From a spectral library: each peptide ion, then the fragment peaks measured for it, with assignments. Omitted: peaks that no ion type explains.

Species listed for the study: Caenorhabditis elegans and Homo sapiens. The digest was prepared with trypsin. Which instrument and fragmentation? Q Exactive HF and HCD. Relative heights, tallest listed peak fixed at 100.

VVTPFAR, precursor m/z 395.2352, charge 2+
> 70.07=31 [immonium P]
> 72.08=100 [immonium V]
> 74.06=10 [immonium T]
> 112.09=4 [immonium R-17]
> 120.08=34 [immonium F]
> 158.09=5 [y1-17]
> 171.15=97 [a2]
> 173.13=12 [VT-28 internal]
> 175.12=33 [y1]
> 183.11=3 [VT-18 internal]
> 199.14=48 [b2]
> 201.12=10 [VT internal]
> 217.13=7 [PF-28 internal]
> 229.13=4 [y2-17]
> 245.13=5 [PF internal]
> 245.64=39 [y4^2]
> 246.16=5 [y2]
> 296.17=4 [y5^2]
> 300.19=3 [b3]
> 316.17=3 [PFA internal]
> 336.69=5 [y6-18^2]
> 376.20=3 [y3-17]
> 393.22=14 [y3]
> 473.25=5 [y4-17]
> 490.28=50 [y4]
> 574.30=3 [y5-17]
> 591.32=45 [y5]
> 690.39=11 [y6]
ID confidence: high, 99%

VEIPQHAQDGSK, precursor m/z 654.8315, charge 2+
> 101.07=13 [immonium Q]
> 102.06=9 [immonium E]
> 110.07=34 [immonium H]
> 129.10=39 [y1-18]
> 130.09=25 [y1-17]
> 147.11=58 [y1]
> 183.15=19 [IP-28 internal]
> 198.13=7 [PQ-28 internal]
> 201.12=40 [a2]
> 211.15=11 [IP internal]
> 226.12=24 [PQ internal]
> 229.12=100 [b2]
> 234.15=7 [y2]
> 291.17=14 [y3]
> 406.20=6 [y4]
> 484.23=65 [y9^2]
> 540.78=12 [y10^2]
> 605.29=15 [y6]
> 645.82=7 [parent-18^2]
> 677.30=10 [PQHAQD internal]
> 742.35=23 [y7]
> 853.38=6 [y8-17]
> 949.46=6 [y9-18]
> 967.46=52 [y9]
ID confidence: high, 99%